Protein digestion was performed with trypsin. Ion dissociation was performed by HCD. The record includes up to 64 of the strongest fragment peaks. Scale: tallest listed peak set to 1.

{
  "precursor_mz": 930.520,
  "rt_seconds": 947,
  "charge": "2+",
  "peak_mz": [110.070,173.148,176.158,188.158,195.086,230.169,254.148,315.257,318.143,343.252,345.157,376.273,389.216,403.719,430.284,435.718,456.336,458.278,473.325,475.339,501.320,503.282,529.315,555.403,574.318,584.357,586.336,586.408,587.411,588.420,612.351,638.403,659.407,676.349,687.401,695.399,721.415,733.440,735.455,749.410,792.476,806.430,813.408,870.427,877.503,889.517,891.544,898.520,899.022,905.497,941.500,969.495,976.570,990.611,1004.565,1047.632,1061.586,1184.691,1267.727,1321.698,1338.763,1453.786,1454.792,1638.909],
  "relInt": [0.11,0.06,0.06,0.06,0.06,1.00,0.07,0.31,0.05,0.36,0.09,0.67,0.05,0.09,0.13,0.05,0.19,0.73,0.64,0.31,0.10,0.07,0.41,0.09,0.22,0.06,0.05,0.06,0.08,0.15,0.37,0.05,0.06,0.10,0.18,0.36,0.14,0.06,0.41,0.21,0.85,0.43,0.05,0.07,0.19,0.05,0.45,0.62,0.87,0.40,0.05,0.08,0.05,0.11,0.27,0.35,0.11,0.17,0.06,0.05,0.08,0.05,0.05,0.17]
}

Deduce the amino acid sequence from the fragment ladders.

Neutral mass 1859.025 Da (precursor m/z 930.520, 2+).

y ions, from the C-terminus, starting at water plus a proton (19.018):
y1 376.273: +357.255 = K(+229.16)
y2 475.339: +99.066 = V
y3 638.403: +163.064 = Y
y4 735.455: +97.052 = P
y5 792.476: +57.021 = G
y6 891.544: +99.068 = V
y7 990.611: +99.067 = V
y8 1047.632: +57.021 = G
y9 1184.691: +137.059 = H
From the last y ion to the intact peptide (MH+): 675.34 = residues left unassigned

b ladder as read from the N-terminus, with a proton (1.007) as the base:
b1 343.252: +342.245 = L/I with the terminal +229.16
b2 458.278: +115.026 = D
b3 529.315: +71.037 = A
b4 676.349: +147.034 = M(+15.99)
b5 813.408: +137.059 = H
b6 870.427: +57.019 = G
b7 969.495: +99.068 = V

The matched sequence, [TMT6plex]-IDAM[Oxidation]HGVVGPYVK[TMT6plex], has a theoretical mass of 1859.038 Da. Caveat: nothing in these steps tells L from I.

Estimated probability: 99%
Fragment annotation: y(1) (376.27); y(2) (475.34); y(3) (638.40); y(4) (735.46); y(5) (792.48); y(6) (891.54); y(7) (990.61); y(8) (1047.63); y(9) (1184.69); b(1) (343.25); b(2) (458.28); b(3) (529.32); b(4) (676.35); b(5) (813.41); b(6) (870.43); b(6)++ (435.72); b(7) (969.50); y(10)-CH4SO (1267.73); y(11)-CH4SO (1338.76); y(12)-CH4SO (1453.79); b(4)-CH4SO (612.35); b(5)-CH4SO (749.41); b(6)-CH4SO (806.43); b(7)-CH4SO (905.50); b(8)-CH4SO (1004.57); b(9)-CH4SO (1061.59); b(11)-CH4SO (1321.70); a(1) (315.26); a(2) (430.28); a(3) (501.32); a(7) (941.50); prec-CH4SO++ (898.52); HG internal (195.09); VGP internal (254.15); GPY internal (318.14); imm. H (110.07); whole tag (230.17); prec-CH4SO++ iso1 (899.02); y(12)-CH4SO iso1 (1454.79)